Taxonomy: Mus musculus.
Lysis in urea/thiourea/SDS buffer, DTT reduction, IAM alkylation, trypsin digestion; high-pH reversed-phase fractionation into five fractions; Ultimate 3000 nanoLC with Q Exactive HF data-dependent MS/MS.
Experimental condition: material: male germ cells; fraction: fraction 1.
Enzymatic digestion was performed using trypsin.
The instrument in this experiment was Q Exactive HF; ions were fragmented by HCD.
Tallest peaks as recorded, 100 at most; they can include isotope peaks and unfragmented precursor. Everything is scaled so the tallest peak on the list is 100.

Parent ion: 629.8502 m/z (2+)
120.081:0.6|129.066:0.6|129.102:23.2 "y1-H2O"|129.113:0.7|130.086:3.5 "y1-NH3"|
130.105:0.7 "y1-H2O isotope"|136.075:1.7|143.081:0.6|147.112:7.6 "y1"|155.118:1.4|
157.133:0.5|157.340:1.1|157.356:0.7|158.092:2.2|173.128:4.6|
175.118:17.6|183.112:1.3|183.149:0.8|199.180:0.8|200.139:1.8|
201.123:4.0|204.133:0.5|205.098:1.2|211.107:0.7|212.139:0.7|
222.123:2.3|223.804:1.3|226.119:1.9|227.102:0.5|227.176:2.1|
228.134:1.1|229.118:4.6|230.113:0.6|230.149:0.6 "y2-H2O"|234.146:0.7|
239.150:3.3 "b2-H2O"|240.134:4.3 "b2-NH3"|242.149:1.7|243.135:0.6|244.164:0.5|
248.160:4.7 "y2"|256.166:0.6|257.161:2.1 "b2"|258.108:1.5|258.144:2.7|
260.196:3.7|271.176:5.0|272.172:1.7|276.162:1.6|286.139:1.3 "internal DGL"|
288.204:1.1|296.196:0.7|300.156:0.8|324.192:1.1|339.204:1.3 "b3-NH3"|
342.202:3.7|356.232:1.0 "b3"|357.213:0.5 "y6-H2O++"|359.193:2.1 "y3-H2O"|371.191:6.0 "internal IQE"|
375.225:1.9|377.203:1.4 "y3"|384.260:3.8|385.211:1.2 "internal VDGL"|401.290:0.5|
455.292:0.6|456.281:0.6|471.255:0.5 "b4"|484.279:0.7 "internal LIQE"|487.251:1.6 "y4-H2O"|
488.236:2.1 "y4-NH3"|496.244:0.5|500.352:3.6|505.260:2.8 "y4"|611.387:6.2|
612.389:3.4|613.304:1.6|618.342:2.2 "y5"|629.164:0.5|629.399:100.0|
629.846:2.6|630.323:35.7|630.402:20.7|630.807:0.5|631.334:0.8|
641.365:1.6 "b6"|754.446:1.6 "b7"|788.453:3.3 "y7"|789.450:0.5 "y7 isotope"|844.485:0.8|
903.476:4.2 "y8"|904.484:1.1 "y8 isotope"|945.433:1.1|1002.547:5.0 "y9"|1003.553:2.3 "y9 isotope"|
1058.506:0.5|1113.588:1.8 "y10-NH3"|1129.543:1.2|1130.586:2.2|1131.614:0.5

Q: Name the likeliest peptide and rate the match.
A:
1. KQVDGLIQETK (99%)

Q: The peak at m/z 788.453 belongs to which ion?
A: What appears at m/z 788.453 is y7, namely the last 7 residues (GLIQETK), charge 1+.

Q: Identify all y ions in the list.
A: y1, y2, y3, y4, y5, y7, y8 and y9.

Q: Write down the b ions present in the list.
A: b2, b3, b4, b6 and b7.

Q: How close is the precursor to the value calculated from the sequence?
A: Referenced to the computed m/z of 629.8537, the error is -5.6 ppm.